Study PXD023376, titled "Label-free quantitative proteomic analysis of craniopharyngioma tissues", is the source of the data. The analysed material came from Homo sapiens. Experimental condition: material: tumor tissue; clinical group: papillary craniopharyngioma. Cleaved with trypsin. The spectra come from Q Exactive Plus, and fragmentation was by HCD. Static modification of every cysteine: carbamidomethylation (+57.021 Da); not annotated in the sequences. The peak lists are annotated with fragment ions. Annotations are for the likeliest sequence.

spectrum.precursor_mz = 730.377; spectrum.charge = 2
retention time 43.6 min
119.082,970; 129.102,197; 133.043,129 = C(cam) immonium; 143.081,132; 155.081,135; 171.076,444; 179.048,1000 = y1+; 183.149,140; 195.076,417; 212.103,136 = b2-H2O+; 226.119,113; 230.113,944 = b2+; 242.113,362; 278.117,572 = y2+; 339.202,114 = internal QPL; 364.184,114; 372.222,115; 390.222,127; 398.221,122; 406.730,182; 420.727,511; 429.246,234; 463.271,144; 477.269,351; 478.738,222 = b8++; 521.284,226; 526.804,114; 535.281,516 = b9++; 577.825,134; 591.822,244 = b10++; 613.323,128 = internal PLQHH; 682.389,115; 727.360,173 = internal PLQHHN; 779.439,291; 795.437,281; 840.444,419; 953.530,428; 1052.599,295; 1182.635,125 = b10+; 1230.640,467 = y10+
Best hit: TQPLQHHNLLVC (likely, 80%)
Neutral mass: 1458.739 Da